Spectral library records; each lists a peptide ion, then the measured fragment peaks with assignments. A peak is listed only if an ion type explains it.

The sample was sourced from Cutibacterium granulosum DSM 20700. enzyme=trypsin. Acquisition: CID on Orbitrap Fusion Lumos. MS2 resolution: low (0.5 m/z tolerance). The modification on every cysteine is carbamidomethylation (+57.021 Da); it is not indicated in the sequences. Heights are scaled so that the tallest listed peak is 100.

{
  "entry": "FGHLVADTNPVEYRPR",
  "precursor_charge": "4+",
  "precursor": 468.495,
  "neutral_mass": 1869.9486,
  "mz_array": [296.21,370.93,412.47,421.40,458.95,478.42,515.72,554.34,566.49,623.99,625.42,659.62,765.42],
  "intensity_array": [11.24,8.59,9.29,7.51,100.00,12.46,14.98,7.67,10.64,10.13,8.90,9.80,42.58],
  "label": ["y4(2+)","b7(2+)","b8-18(2+)","b8(2+)","y7(2+)","b9(2+)","y8(2+)","b5","y9(2+) or b15(3+)","y10(2+)","b6","y11(2+)","y13(2+)"]
}
How sure: 99%

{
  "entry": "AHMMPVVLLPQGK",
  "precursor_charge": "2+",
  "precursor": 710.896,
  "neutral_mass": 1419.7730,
  "mz_array": [209.03,322.18,340.14,429.25,430.29,443.19,471.17,472.20,542.36,543.30,655.49,766.42,879.52,880.51,950.64,992.57,993.61,1081.71,1082.73,1212.82,1213.78],
  "intensity_array": [18.42,7.83,85.79,37.06,10.06,8.23,50.49,14.82,23.02,6.35,8.51,6.67,17.36,6.45,100.00,28.88,23.32,32.45,13.29,32.06,30.69],
  "label": ["b2","b3-18","b3","y4","y4 iso1","a4","b4","b4 iso1","y5","y5 iso1","y6","b7","b8","b8 iso1","y9","b9","b9 iso1","y10","y10 iso1","y11","y11 iso1"]
}
How sure: 99%

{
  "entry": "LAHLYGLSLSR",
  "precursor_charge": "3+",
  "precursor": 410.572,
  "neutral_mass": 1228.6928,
  "mz_array": [188.16,231.70,262.10,328.39,375.28,376.24,384.72,404.62,428.42,444.23,462.27,463.23,632.29,655.36,656.35,768.45,769.51,837.52,855.49],
  "intensity_array": [3.35,12.51,50.05,3.47,37.26,3.44,25.00,39.26,9.34,3.41,100.00,24.74,3.20,18.68,7.48,23.60,10.53,4.54,4.90],
  "label": ["y3(2+)","y4(2+)","y2","b6(2+)","y3","y3 iso1","b7(2+)","precursor-18(3+)","b8(2+)","y4-18","y4","y4 iso1","y6","b6","b6 iso1","b7","b7 iso1","b8-18","b8"]
}
How sure: 99%

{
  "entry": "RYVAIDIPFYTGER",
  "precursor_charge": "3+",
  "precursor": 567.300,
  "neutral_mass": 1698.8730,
  "mz_array": [304.19,361.22,416.35,435.39,462.26,464.86,620.03,625.32,670.39,718.43,719.37,772.39,831.55,832.51,869.47,870.41],
  "intensity_array": [6.87,8.48,19.52,100.00,7.41,6.05,10.21,9.99,6.69,46.88,18.20,15.67,93.99,39.53,77.44,21.18],
  "label": ["y2","y3","b7(2+)","y7(2+)","y4","b8(2+)","b10(2+)","y5","b11(2+)","b6","b6 iso1","y6","b7","b7 iso1","y7","y7 iso1"]
}
How sure: 99%